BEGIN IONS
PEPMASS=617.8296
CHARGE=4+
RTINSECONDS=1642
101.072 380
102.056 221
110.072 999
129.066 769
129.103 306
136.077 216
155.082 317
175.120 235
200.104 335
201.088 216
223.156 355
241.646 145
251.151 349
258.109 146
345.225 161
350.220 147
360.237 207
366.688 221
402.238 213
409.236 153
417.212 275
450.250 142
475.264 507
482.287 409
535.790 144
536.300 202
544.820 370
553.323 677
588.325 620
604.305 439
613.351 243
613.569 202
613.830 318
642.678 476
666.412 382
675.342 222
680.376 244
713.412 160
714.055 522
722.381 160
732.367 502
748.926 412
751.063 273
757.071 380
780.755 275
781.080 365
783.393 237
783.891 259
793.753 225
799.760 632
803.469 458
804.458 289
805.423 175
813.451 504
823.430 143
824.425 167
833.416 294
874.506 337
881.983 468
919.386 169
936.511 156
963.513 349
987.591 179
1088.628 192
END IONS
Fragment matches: 175.120: y1 +R, 345.225: y3 +AV, 482.287: y4 +H, 241.646: y4++, 553.323: y5 +A, 666.412: y6 +L, 803.469: y7 +H, 402.238: y7++, 874.506: y8 +A, 987.591: y9 +L, 1088.628: y10 +T, 544.820: y10++, 613.351: y11++ +H, 409.236: y11+++, 713.412: y13++ +SL, 748.926: y14++ +A, 813.451: y15++ +E, 881.983: y16++ +H, 588.325: y16+++, 963.513: y17++ +Y, 642.678: y17+++, 680.376: y18+++ +L, 714.055: y19+++ +T, 757.071: y20+++ +E, 780.755: y21+++ +A, 799.760: y22+++ +G, 129.066: b2 +AG, 200.104: b3 +A, 833.416: b16++, 732.367: b21+++, 536.300: y5-NH3, 824.425: b16-H2O++, 101.072: a2, 613.569: parent-NH3++++, 823.430: parent+++, 201.088: int. AE, 223.156: int. LH-CO, 251.151: int. LH, 258.109: int. GAE, 102.056: E immonium, 110.072: H immonium, 136.077: Y immonium
Possible identities:
1) AGAETLYHEASLHTLAHLAHAVR (prob. 99%)
Mods: none; Formula: C109H170N34O32; Monoisotopic mass: 2467.2720 Da; Precursor mass error: +7.0 ppm; Intensity explained: 73%; Order taken from the database: S11-L12

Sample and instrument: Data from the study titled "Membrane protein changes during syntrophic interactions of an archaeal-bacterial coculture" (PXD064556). Organisms in this study: Nitratidesulfovibrio vulgaris str. Hildenborough and Methanococcus maripaludis S2. The sample: material: whole cells; medium: CCMA medium, anaerobic, 37 °C; time: stationary phase. Peptides were generated by digestion with trypsin. Fragmentation by HCD; spectra measured on Orbitrap Exploris 480.